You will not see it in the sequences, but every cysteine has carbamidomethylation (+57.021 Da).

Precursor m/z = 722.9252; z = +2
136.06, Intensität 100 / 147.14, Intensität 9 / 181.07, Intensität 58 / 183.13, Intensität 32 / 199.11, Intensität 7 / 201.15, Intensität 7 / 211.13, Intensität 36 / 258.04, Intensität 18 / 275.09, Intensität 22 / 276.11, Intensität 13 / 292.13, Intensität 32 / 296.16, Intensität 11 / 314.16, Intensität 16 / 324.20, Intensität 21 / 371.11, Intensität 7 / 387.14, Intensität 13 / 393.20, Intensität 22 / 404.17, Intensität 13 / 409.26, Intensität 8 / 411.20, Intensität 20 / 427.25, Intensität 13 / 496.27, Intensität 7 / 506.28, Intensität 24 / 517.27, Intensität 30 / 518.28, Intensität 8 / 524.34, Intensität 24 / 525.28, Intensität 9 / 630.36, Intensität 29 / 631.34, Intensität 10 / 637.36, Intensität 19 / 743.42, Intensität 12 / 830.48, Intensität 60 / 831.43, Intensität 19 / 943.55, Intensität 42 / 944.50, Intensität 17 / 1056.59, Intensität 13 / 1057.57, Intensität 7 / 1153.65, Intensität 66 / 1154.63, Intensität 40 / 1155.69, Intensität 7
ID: YQPLISIILQEK
Confidence: very high
Not ruled out: none
Modified residues: none; Chemical formula: C68H113N15O19; Calculated monoisotopic mass: 1443.8337 Da; Precursor mass error: +1.5 ppm; Backbone bonds with an ion: 10 of 11; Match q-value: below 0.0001; Taxon: Trichodesmium erythraeum; Observed mass: 1443.836 Da
Ion assignments:
147.14  y1
276.11  y2
404.17  y3
517.27  y4
630.36  y5
743.42  y6
830.48  y7
943.55  y8
1056.59  y9
1153.65  y10
292.13  b2
258.04  y2-H2O
387.14  y3-NH3
275.09  b2-NH3
371.11  b3-H2O
518.28  y4 isotope
631.34  y5 isotope
831.43  y7 isotope
944.50  y8 isotope
1057.57  y9 isotope
1154.63  y10 isotope

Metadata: Sample organism: Trichodesmium erythraeum IMS101. Experimental condition: strain: IMS101. Enzyme used for proteolysis: trypsin. The measurements were made on Orbitrap Fusion. Fragments were measured at unit resolution, so match them within 0.5 m/z.